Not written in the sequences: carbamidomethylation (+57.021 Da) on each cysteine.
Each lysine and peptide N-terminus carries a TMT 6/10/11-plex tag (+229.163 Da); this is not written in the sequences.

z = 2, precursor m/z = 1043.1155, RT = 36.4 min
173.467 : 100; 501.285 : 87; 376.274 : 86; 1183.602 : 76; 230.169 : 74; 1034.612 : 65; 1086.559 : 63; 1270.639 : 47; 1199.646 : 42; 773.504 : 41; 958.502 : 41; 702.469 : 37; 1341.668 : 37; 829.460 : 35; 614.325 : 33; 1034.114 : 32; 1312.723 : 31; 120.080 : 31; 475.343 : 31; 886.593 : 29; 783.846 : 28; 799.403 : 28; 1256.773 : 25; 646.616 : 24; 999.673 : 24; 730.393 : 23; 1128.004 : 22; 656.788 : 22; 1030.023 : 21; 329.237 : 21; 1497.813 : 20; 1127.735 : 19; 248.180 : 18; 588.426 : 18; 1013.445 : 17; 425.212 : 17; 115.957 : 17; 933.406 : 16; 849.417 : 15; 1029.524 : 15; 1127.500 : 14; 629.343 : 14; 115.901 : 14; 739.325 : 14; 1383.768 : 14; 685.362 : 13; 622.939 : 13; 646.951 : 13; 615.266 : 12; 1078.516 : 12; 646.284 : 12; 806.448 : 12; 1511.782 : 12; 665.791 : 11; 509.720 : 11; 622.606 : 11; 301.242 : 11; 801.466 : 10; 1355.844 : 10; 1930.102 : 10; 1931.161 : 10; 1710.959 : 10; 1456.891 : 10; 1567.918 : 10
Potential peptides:
- VGDQTVEQLLANLVK [99%]
Modifications: only the fixed ones
Elemental formula: C87[13C]8H163N21[15N]2O28
Monoisotopic mass: 2084.2247 Da
Precursor mass error: -4.0 ppm
Bonds covered: 13 of 14
Observed mass: 2084.216 Da
Residues whose order the peaks leave open: G2-D3
Matched peaks: 230.169 = cleaved tag, 301.242 = a(1), 329.237 = b(1), 376.274 = y(1), 475.343 = y(2), 501.285 = b(3), 588.426 = y(3), 629.343 = b(4), 702.469 = y(4), 730.393 = b(5), 773.504 = y(5), 801.466 = a(6), 829.460 = b(6), 886.593 = y(6), 958.502 = b(7), 999.673 = y(7), 1034.114 = parent-18^2, 1034.612 = parent-17^2, 1086.559 = b(8), 1127.735 = y(8), 1199.646 = b(9), 1256.773 = y(9), 1312.723 = b(10), 1355.844 = y(10), 1383.768 = b(11), 1456.891 = y(11), 1497.813 = b(12), 1567.918 = y(12)-17

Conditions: Sample from Thermochaetoides thermophila. Sample details: strain: CGMCC 3.17990; material: mycelium; medium: CCM medium; time: 3 days growth; temperature: 30, 50 and 55 °C mixed in one TMT set; fraction: 16. Proteolysis was carried out with trypsin. The measurements used Q Exactive Plus as the mass spectrometer and HCD for fragmentation.